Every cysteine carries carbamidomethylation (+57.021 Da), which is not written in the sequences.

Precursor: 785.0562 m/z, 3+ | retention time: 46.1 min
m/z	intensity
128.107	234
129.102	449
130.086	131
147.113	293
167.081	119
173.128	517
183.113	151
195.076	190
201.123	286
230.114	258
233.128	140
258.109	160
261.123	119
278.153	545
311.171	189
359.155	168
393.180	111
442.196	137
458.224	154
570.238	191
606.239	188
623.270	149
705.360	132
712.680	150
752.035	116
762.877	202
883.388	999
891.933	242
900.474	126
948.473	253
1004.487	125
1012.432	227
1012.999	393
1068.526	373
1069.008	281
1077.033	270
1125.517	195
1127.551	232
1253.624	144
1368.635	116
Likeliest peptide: VTQELNTAKDKLEPYTEDMK (0.99)
Modified residues: none; Chemical formula: C101H165N25O37S; Share of listed intensity explained: 76%; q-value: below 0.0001; Species: Dicentrarchus labrax; Neutral mass: 2352.147 Da
Identified fragments: {"129.102": "y1-H2O+", "130.086": "y1-NH3+", "147.113": "y1+", "173.128": "a2+", "183.113": "b2-H2O+", "201.123": "b2+", "230.114": "internal TQ", "258.109": "internal QE", "261.123": "y2-NH3+", "278.153": "y2+", "311.171": "b3-H2O+", "359.155": "internal TQE", "393.180": "y3+", "442.196": "y7++", "458.224": "b4+", "606.239": "y5-NH3+", "623.270": "y5+", "752.035": "y19+++", "883.388": "y7+", "891.933": "y15++", "948.473": "y16++", "1004.487": "y17-NH3++", "1012.432": "y8+", "1012.999": "y17++", "1077.033": "y18++", "1125.517": "y9+", "1127.551": "y19++", "1368.635": "y11+"}

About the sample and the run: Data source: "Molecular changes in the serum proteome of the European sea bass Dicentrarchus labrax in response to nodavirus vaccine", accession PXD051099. Sample origin: Dicentrarchus labrax. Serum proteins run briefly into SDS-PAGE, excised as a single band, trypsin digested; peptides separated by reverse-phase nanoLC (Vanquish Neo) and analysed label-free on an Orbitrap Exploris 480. Recorded for this sample: material: blood serum. The peptides result from digestion with trypsin. The instrument in this experiment was Orbitrap Exploris 480.